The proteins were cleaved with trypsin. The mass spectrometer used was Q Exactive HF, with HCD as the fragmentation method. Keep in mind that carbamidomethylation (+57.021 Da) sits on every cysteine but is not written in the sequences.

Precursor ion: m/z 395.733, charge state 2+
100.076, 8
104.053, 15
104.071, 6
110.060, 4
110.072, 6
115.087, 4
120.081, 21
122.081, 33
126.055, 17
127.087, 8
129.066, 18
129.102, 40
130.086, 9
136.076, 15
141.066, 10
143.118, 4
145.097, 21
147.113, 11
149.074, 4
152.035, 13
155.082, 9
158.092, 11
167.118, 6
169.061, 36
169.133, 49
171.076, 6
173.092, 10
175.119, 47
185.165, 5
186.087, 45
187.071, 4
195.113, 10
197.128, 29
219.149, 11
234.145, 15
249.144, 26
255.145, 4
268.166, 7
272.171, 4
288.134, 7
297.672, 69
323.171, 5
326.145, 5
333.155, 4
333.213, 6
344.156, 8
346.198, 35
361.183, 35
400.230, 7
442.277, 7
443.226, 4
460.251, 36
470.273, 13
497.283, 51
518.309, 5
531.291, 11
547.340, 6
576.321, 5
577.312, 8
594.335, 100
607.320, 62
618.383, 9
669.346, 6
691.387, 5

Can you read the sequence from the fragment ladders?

Neutral mass 789.451 Da (precursor m/z 395.733, 2+).

The y ions, taken from the C-terminus, build up from water plus a proton (19.018):
y1 175.119: +156.101 = R
y2 272.171: +97.052 = P
y(n) 400.230: +128.059 = a mass that would fit Q, or A + G
y(n) 497.283: +97.053 = P
y(n) 594.335: +97.052 = P
y(n) 691.387: +97.052 = P
Taking the last y ion from MH+ leaves 99.07 = V

Partial sequence: VPPP<128.059>PR.

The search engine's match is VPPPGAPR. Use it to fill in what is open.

GA accounts for the 128.059 gap (calc. 128.059).
The peptide's calculated mass is 789.450 Da.

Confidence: 99%
Ions assigned: 175.119 is y1, 272.171 is y2, 400.230 is y4, 497.283 is y5, 249.144 is y5++, 594.335 is y6, 297.672 is y6++, 691.387 is y7, 346.198 is y7++, 197.128 is b2, 158.092 is y1-NH3, 255.145 is y2-NH3, 577.312 is y6-NH3, 169.133 is a2, 127.087 is internal PG-CO, 129.066 is internal GA, 155.082 is internal PG, 167.118 is internal PP-CO, 195.113 is internal PP, 323.171 is internal PPGA